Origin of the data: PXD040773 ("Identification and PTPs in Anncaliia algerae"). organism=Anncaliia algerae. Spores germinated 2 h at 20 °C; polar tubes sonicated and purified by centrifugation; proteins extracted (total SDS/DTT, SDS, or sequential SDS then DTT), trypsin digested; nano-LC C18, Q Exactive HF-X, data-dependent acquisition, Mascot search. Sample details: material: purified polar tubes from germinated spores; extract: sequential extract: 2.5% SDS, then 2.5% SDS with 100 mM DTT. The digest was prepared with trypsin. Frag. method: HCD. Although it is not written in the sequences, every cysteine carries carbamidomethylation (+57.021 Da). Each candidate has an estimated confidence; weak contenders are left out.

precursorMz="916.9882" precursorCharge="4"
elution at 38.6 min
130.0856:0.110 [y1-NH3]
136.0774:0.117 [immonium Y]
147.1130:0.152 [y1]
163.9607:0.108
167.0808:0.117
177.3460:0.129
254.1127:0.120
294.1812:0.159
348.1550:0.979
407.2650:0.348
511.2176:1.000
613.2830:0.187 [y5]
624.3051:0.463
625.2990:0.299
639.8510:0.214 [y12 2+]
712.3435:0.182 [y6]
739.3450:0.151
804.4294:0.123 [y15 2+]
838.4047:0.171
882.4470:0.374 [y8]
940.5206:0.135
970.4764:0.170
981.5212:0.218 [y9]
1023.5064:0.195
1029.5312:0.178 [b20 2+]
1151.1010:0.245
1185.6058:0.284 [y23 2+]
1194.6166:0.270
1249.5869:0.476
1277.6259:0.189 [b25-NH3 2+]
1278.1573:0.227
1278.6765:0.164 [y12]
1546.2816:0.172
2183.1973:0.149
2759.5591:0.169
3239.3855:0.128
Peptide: LINRPTMLIGADVSHPGIGDLESPSIVGIVSSYEK (confidence 60%); alternatively something unlisted (confidence 40%)